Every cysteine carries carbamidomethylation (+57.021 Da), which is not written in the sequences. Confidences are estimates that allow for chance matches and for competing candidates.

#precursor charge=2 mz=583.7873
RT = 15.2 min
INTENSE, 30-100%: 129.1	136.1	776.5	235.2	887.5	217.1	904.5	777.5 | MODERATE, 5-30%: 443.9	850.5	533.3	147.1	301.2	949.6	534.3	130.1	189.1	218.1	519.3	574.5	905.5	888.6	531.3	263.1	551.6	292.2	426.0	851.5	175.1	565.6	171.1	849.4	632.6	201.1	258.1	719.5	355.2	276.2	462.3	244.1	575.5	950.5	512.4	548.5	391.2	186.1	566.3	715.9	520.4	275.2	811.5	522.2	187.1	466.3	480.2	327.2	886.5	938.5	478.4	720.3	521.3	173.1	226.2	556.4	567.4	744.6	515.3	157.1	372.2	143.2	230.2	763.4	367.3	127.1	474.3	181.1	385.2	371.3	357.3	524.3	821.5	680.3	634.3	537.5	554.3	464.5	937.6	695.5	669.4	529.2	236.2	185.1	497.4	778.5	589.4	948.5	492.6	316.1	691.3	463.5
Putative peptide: VYQGSVAEDAK
Chance of being right: 99%
Competing matches: none
Mods: none | Monoisotopic mass: 1165.5615 Da | Error: -1.3 ppm | Bond coverage: 7 of 10 | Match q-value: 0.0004 | Protein: Uncharacterized protein (A0A913X7I8) | Residues: 2676-2686 | Taxon: Exaiptasia diaphana | Order not fixed by the main ion series: V1-Y2, S5-V6, E8-D9
Explained peaks:
y1-H2O+	129.1
imm Y	136.1
y1+	147.1
a2+	235.2
b2+	263.1
b3+	391.2
y4+	462.3
y5+	533.3
b6+	634.3
y7+	719.5
y8+	776.5
y8+ iso1	777.5
y9+	904.5
y9+ iso1	905.5
b9+	949.6
b9+ iso1	950.5

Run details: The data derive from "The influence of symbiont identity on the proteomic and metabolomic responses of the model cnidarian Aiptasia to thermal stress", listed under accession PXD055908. Organism of origin: Exaiptasia diaphana. Experimental condition: material: host tissue fraction (symbionts removed). The protease here was trypsin. Spectra from Orbitrap Fusion Lumos, fragmentation method HCD. The fragment scans are low resolution (about ±0.5 m/z).